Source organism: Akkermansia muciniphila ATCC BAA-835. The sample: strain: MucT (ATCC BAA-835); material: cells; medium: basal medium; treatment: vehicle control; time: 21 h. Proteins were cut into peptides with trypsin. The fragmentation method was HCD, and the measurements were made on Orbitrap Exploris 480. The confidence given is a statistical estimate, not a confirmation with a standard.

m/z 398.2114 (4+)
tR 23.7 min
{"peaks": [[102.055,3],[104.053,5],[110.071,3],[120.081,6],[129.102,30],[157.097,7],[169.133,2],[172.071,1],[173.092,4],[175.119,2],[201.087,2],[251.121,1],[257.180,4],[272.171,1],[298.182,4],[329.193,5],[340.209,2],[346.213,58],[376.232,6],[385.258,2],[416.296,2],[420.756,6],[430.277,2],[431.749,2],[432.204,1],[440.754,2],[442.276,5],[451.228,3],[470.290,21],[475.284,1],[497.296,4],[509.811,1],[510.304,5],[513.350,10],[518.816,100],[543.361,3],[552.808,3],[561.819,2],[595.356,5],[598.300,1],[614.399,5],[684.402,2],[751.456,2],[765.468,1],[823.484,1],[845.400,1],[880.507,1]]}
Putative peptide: MFFHVAADGTPIRK [60%] / another sequence or form [40%]
Ion assignments: imm M at 104.053; imm H at 110.071; imm F at 120.081; y1-H2O at 129.102; a2 at 251.121; y4++ at 257.180; y3 at 416.296; y4 at 513.350; y5 at 614.399